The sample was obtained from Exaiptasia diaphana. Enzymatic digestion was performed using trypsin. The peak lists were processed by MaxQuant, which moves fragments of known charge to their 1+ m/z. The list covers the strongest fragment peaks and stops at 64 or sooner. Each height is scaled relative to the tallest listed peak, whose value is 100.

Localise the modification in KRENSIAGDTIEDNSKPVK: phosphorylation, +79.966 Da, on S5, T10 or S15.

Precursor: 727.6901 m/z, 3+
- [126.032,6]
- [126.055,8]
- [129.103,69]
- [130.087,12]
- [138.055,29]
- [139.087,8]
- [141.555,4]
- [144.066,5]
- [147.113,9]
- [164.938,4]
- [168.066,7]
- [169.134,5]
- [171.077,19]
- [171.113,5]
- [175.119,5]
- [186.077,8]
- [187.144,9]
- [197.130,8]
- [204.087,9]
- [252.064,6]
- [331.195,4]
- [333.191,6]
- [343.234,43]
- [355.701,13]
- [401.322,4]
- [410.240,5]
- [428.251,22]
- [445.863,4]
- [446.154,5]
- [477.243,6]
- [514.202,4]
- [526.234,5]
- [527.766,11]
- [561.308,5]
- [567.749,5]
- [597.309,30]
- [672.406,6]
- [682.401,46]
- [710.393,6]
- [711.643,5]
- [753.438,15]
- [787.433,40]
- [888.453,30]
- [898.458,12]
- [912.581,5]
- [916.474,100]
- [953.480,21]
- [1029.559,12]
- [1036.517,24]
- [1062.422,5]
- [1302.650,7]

Site: S5. Peptide: KRENS[+79.9663]IAGDTIEDNSKPVK. Localization to S5 is in line with b9++ at 526.234 and y12 at 1302.650; localization to T10 is not. Agreement with y7 at 787.433, y8 at 916.474 and y9 at 1029.559 is found for S5 but not for S15.

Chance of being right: 99%
Labelled peaks: y1-H2O at 129.103, y1-NH3 at 130.087, y1 at 147.113, internal PV-CO at 169.134, internal PV at 197.130, y3 at 343.234, b6-H3PO4++ at 355.701, internal EDNS at 446.154, b9-H3PO4++ at 477.243, b9++ at 526.234, b10-H3PO4++ at 527.766, b10-H2O++ at 567.749, b5-H3PO4 at 597.309, y6 at 672.406, b6-H3PO4 at 710.393, y7 at 787.433, y8-H2O at 898.458, y8 at 916.474, b9-H3PO4 at 953.480, y9 at 1029.559, y12 at 1302.650